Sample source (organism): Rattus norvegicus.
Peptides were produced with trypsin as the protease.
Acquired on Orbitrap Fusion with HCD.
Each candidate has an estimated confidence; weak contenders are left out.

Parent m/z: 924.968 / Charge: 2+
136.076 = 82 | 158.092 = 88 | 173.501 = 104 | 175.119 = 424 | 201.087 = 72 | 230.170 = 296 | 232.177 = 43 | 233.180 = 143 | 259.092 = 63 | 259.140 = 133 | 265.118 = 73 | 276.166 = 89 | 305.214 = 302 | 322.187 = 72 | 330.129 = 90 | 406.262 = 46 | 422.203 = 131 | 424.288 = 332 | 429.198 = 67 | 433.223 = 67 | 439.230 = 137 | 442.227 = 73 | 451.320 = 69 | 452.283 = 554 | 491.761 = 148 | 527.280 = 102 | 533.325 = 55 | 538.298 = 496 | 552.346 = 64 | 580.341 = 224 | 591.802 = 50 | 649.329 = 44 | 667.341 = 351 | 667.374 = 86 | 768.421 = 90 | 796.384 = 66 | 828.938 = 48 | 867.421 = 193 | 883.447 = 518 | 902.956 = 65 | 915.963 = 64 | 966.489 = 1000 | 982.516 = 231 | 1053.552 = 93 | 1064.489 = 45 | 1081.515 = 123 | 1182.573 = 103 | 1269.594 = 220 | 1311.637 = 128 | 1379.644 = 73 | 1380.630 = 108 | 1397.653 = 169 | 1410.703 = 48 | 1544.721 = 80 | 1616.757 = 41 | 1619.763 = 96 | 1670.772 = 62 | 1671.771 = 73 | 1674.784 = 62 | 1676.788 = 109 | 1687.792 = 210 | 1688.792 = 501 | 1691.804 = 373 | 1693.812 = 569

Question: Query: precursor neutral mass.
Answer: It comes to 1847.921 Da, via (m/z − 1.00728) × 2.

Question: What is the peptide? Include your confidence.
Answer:
- [+304.2071]-FQSTDVAEEVYTR (confidence 99%)

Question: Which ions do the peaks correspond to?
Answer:
y8	966.49
b1	452.28
b5	883.45
y4	538.30
y1	175.12
y5	667.34
a1	424.29
tag ion	305.21
b6	982.52
b2	580.34
y11	1269.59
y7	867.42
y12	1397.65
y3	439.23
y2-NH3	259.14
y3-NH3	422.20
b9	1311.64
y9	1081.52
y12-NH3	1380.63
b7	1053.55
b4	768.42
int. AEE	330.13
y2	276.17
y1-NH3	158.09
b3	667.37
imm. Y	136.08
y12-H2O	1379.64
int. YT	265.12
int. AE	201.09
int. VAEE	429.20
y6	796.38
precursor-H2O^2	915.96
a2	552.35
int. EE	259.09
b10	1410.70
y9-NH3	1064.49
y5-H2O	649.33

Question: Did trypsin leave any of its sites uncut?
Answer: It has none.

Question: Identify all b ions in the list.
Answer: b1, b2, b3, b4, b5, b6, b7, b9 and b10.

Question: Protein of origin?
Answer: Guanine deaminase (Gda, Q9WTT6), residues 114 to 126.